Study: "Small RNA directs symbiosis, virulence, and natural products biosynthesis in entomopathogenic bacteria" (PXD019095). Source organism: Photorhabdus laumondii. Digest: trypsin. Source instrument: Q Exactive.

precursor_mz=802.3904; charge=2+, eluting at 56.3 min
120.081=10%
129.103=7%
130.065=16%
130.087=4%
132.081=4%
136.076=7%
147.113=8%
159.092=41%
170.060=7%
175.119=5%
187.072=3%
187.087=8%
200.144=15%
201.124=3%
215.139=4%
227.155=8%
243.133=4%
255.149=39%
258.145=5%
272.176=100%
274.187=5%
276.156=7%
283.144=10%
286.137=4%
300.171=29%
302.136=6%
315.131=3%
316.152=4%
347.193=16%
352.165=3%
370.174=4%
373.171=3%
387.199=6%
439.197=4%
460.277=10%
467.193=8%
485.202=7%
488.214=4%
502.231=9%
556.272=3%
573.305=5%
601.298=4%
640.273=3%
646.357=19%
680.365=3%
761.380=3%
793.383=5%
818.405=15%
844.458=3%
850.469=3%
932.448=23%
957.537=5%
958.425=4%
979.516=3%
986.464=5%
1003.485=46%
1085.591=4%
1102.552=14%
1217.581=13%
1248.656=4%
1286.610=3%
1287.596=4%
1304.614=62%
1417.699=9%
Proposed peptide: WLSDVANGDWLAEK [almost certain]
Chemical formula: C73H106N18O23
Monoisotopic mass: 1602.7678 Da
Mass error: -1.0 ppm
Explained intensity: 70%
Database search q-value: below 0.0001
Protein: DNA polymerase I (polA, A0A6L9JLA7)
Residues: 287-300
Protein's organism: Photorhabdus laumondii
Measured neutral mass: 1602.766 Da
Explained peaks: 272.176 is a(2), 1304.614 is y(12), 1003.485 is y(9), 159.092 is immonium W, 300.171 is b(2), 932.448 is y(8), 646.357 is y(5), 347.193 is y(3), 818.405 is y(7), 1102.552 is y(10), 1217.581 is y(11), 460.277 is y(4), 1417.699 is y(13), 502.231 is b(4), 147.113 is y(1), 276.156 is y(2), 129.103 is y(1)-H2O, 387.199 is b(3), 302.136 is internal SDV, 258.145 is y(2)-H2O, 793.383 is p-H2O++, 573.305 is a(5), 986.464 is y(9)-NH3, 1287.596 is y(12)-NH3, 130.087 is y(1)-NH3, 958.425 is b(9), 316.152 is internal LSD, 601.298 is b(5), 761.380 is y(6), 373.171 is internal SDVA, 201.124 is internal LS, 1286.610 is y(12)-H2O
Probable second peptide in the scan: GEVAYQLNDIIDVR (2+, m/z 802.92): 175.119 is y(1), 187.072 is b(2), 274.187 is y(2), 286.137 is b(3), 844.458 is y(7), 957.537 is y(8), 1085.591 is y(9), 1248.656 is y(10)